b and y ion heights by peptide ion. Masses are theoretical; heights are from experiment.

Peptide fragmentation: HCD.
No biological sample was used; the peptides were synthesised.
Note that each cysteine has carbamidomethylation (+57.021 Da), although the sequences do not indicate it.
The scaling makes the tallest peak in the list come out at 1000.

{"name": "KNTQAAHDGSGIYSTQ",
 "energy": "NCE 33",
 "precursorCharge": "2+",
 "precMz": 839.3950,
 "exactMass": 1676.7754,
 "Mz": [147.076, 243.145, 248.124, 335.156, 344.193, 433.709, 472.251, 498.219, 505.736, 534.247, 543.289, 590.789, 611.304, 614.326, 672.321, 715.837, 751.385, 766.360, 812.378, 866.411, 923.433, 1010.465, 1064.464, 1067.486, 1135.501, 1180.571, 1206.539, 1343.634, 1430.666],
 "y": [1000, 100, 910, 170, 30, 80, 40, 140, 60, 690, 70, 530, 20, 120, 300, 100, 170, 60, 30, 180, 60, 80, 70, 170, 50, 290, 30, 140, 30],
 "label": ["y1+", "b2+", "y2+", "y3+", "b3+", "b8++", "b4+", "y4+", "b10++", "b11++", "b5+", "b12++", "y5+", "b6+", "b13++", "b14++", "b7+", "b15++", "y8+", "b8+", "b9+", "b10+", "y10+", "b11+", "y11+", "b12+", "y12+", "b13+", "b14+"]}

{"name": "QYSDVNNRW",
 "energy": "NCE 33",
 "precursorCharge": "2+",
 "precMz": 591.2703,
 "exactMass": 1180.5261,
 "Mz": [205.097, 292.129, 344.680, 361.198, 379.161, 475.241, 489.225, 589.284, 688.353, 803.379, 890.411, 1053.475],
 "y": [40, 70, 10, 60, 20, 180, 240, 790, 550, 320, 1000, 140],
 "label": ["y1+", "b2+", "y5++", "y2+", "b3+", "y3+", "b8++", "y4+", "y5+", "y6+", "y7+", "y8+"]}

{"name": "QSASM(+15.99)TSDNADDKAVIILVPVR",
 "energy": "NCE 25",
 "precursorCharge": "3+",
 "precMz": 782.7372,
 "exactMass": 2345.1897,
 "Mz": [175.119, 216.098, 287.135, 348.742, 371.240, 374.167, 405.284, 470.309, 521.202, 554.384, 583.393, 611.898, 622.250, 669.411, 696.477, 704.930, 719.791, 761.951, 769.325, 809.561, 819.465, 824.309, 825.867, 862.981, 882.409, 908.629, 913.505, 938.352, 938.951, 979.666, 987.022, 1009.389, 1030.538, 1066.057, 1107.761, 1109.573, 1124.416, 1222.788, 1239.443],
 "y": [40, 230, 120, 50, 410, 40, 80, 590, 40, 110, 770, 160, 30, 60, 910, 60, 130, 190, 210, 1000, 170, 30, 110, 370, 90, 300, 550, 20, 50, 180, 160, 20, 280, 290, 20, 120, 40, 20, 30],
 "label": ["y1+", "b2+", "b3+", "y6++", "y3+", "b4+", "y7++", "y4+", "b5+", "y10++", "y5+", "y11++", "b6+", "y12++", "y6+", "y13++", "b14++", "y14++", "b15++", "y7+", "y15++", "b8+", "b16++", "y16++", "b17++", "y8+", "y17++", "b9+", "b18++", "y9+", "y18++", "b10+", "y19++", "y20++", "y10+", "y21++", "b11+", "y11+", "b12+"]}

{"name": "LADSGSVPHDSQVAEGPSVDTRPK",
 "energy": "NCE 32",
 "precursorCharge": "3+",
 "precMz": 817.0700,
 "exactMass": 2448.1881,
 "Mz": [185.128, 244.166, 300.155, 387.187, 400.267, 401.725, 444.209, 450.251, 478.762, 501.314, 531.241, 533.744, 543.283, 578.801, 597.773, 616.341, 628.336, 630.309, 647.307, 682.826, 715.410, 735.881, 793.394, 802.442, 861.924, 867.900, 899.495, 910.450, 956.516, 959.984, 979.448, 1003.500, 1032.011, 1066.480, 1075.527, 1085.559, 1133.041, 1156.596, 1168.559, 1194.539, 1255.664, 1293.607, 1364.644, 1470.755, 1493.687, 1550.708, 1585.782, 1819.893],
 "y": [440, 80, 250, 80, 40, 20, 40, 440, 350, 810, 50, 10, 80, 100, 120, 320, 30, 70, 60, 30, 160, 20, 40, 210, 100, 10, 530, 1000, 680, 80, 30, 50, 130, 70, 120, 320, 230, 310, 80, 130, 70, 70, 70, 50, 70, 50, 40, 30],
 "label": ["b2+", "y2+", "b3+", "b4+", "y3+", "y7++", "b5+", "y8++", "y9++", "y4+", "b6+", "b11++", "y10++", "y11++", "b12++", "y5+", "y12++", "b7+", "b13++", "b14++", "y6+", "y14++", "y15++", "y7+", "y16++", "b18++", "y8+", "y17++", "y9+", "y18++", "b10+", "y19++", "y20++", "b11+", "y21++", "y10+", "y22++", "y11+", "y23++", "b12+", "y12+", "b13+", "b14+", "y14+", "b15+", "b16+", "y15+", "y17+"]}

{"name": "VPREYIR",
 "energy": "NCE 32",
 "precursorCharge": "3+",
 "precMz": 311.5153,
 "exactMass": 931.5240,
 "Mz": [175.119, 288.203, 368.709, 417.235, 451.266, 580.309],
 "y": [480, 80, 160, 1000, 150, 320],
 "label": ["y1+", "y2+", "y5++", "y6++", "y3+", "y4+"]}

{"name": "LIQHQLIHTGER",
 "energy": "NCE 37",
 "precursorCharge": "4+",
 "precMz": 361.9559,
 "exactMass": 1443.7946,
 "Mz": [175.119, 227.175, 238.129, 300.148, 304.162, 355.234, 356.690, 361.183, 462.231, 492.293, 545.791, 599.290, 620.352, 712.374, 825.458, 953.516],
 "y": [470, 20, 10, 240, 50, 30, 40, 450, 1000, 80, 10, 600, 50, 320, 260, 170],
 "label": ["y1+", "b2+", "y6+++", "y5++", "y2+", "b3+", "y6++", "y3+", "y4+", "b4+", "y9++", "y5+", "b5+", "y6+", "y7+", "y8+"]}

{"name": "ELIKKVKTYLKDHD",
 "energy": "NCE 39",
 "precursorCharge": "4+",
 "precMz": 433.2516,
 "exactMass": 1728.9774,
 "Mz": [134.045, 243.134, 257.616, 271.104, 314.158, 386.131, 395.690, 446.214, 458.930, 496.624, 510.261, 514.226, 559.796, 623.843, 627.310, 687.891, 790.373, 891.421, 1019.516, 1118.584],
 "y": [200, 70, 20, 1000, 50, 650, 20, 30, 60, 30, 100, 510, 50, 120, 250, 40, 130, 210, 80, 50],
 "label": ["y1+", "b2+", "y4++", "y2+", "y5++", "y3+", "y6++", "y7++", "y11+++", "y12+++", "y8++", "y4+", "y9++", "y10++", "y5+", "y11++", "y6+", "y7+", "y8+", "y9+"]}

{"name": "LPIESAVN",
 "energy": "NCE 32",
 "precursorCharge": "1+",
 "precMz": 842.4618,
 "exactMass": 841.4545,
 "Mz": [133.061, 211.144, 232.129, 324.228, 453.271, 519.241, 540.303, 611.340, 710.408, 729.378],
 "y": [100, 1000, 150, 330, 700, 80, 330, 670, 290, 120],
 "label": ["y1+", "b2+", "y2+", "b3+", "b4+", "y5+", "b5+", "b6+", "b7+", "y7+"]}